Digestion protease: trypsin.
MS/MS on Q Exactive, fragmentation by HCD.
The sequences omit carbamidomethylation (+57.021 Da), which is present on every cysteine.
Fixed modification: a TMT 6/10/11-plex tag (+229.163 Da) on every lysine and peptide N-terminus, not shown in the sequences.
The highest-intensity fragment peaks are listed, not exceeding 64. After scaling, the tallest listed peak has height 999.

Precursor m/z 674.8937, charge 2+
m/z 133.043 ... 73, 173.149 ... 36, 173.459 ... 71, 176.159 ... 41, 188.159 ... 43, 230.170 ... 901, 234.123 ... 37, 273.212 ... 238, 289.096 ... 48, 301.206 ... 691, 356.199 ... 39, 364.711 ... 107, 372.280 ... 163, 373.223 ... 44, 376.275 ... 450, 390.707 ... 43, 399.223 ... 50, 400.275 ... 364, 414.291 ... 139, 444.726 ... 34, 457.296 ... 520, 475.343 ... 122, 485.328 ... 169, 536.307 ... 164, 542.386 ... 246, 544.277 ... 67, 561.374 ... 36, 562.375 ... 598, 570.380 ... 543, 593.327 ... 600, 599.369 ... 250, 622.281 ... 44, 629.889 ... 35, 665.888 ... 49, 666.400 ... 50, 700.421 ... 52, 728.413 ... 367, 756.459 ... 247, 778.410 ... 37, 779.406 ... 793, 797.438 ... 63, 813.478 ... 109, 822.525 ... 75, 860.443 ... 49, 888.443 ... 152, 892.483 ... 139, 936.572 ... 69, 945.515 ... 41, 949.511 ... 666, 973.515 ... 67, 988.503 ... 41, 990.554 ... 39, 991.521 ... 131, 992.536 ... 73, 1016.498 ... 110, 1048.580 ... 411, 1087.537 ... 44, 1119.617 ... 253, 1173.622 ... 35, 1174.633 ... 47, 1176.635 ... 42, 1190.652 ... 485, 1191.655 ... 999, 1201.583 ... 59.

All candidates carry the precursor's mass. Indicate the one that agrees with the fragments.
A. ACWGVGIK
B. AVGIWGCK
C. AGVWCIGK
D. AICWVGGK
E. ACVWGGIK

Option B: AVGIWGCK.

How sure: 99%
Fragment ions:
* 133.043 = imm(C(cam))
* 230.170 = cleaved tag
* 273.212 = a1
* 301.206 = b1
* 372.280 = a2
* 376.275 = y1
* 400.275 = b2
* 457.296 = b3
* 536.307 = y2
* 542.386 = a4
* 570.380 = b4
* 593.327 = y3
* 665.888 = prec-H2O^2
* 756.459 = b5
* 779.406 = y4
* 813.478 = b6
* 892.483 = y5
* 945.515 = a7
* 949.511 = y6
* 973.515 = b7
* 1048.580 = y7